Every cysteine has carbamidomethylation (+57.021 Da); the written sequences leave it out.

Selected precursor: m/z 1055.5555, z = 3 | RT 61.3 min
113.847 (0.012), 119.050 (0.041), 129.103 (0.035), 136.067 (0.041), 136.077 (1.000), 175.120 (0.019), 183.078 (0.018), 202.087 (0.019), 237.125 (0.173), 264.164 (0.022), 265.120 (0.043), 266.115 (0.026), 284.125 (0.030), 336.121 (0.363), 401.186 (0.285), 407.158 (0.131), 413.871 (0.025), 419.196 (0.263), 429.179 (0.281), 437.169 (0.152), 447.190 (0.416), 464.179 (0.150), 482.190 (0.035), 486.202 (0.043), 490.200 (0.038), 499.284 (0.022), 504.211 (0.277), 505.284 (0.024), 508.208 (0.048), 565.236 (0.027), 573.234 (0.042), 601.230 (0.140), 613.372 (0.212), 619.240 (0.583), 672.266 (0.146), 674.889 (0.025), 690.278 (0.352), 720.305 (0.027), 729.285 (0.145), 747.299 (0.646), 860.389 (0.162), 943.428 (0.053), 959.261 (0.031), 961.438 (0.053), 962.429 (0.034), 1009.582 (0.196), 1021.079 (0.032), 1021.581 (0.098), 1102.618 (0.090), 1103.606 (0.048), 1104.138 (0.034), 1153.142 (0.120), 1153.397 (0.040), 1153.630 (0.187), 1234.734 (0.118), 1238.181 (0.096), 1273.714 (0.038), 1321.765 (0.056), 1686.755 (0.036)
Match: [-17.0265]-QATYGDAGLTYTFSGLTLSPKPWIPVLER (0.99)
Modified residues: cyclisation to pyroglutamate on the N-terminus
Calculated monoisotopic mass: 3163.6230 Da
Cleavages seen: 15 of 28
Precursor neutral mass: 3163.645 Da
Order taken from the database: Q1-A2, T12-L18, P20-K21, P22-I24, P25-E28
Explained peaks:
113.847 (0.012) = ?, 119.050 (0.041) = ?, 129.103 (0.035) = ?, 136.067 (0.041) = ?, 136.077 (1.000) = imm Y, 175.120 (0.019) = y1, 183.078 (0.018) = b2, 202.087 (0.019) = ?, 237.125 (0.173) = int TY-CO, 264.164 (0.022) = ?, 265.120 (0.043) = int TY, 266.115 (0.026) = b3-H2O, 284.125 (0.030) = b3, 336.121 (0.363) = int YGD, 401.186 (0.285) = ?, 407.158 (0.131) = int YGDA, 413.871 (0.025) = ?, 419.196 (0.263) = a4, 429.179 (0.281) = b4-H2O, 437.169 (0.152) = int TYGD, 447.190 (0.416) = b4, 464.179 (0.150) = ?, 482.190 (0.035) = ?, 486.202 (0.043) = b5-H2O, 490.200 (0.038) = ?, 499.284 (0.022) = y4-NH3, 504.211 (0.277) = b5, 505.284 (0.024) = ?, 508.208 (0.048) = ?, 565.236 (0.027) = ?, 573.234 (0.042) = ?, 601.230 (0.140) = b6-H2O, 613.372 (0.212) = y5, 619.240 (0.583) = b6, 672.266 (0.146) = b7-H2O, 674.889 (0.025) = ?, 690.278 (0.352) = b7, 720.305 (0.027) = ?, 729.285 (0.145) = b8-H2O, 747.299 (0.646) = b8, 860.389 (0.162) = b9, 943.428 (0.053) = b10-H2O, 959.261 (0.031) = ?, 961.438 (0.053) = b10, 962.429 (0.034) = ?, 1009.582 (0.196) = y8, 1021.079 (0.032) = y18²⁺, 1021.581 (0.098) = ?, 1102.618 (0.090) = y19²⁺, 1103.606 (0.048) = ?, 1104.138 (0.034) = ?, 1153.142 (0.120) = y20²⁺, 1153.397 (0.040) = ?, 1153.630 (0.187) = ?, 1234.734 (0.118) = y10, 1238.181 (0.096) = y22²⁺, 1273.714 (0.038) = y23²⁺, 1321.765 (0.056) = y11, 1686.755 (0.036) = ?

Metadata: Derived from Homo sapiens. Cleavage enzyme: trypsin. Fragmented using HCD.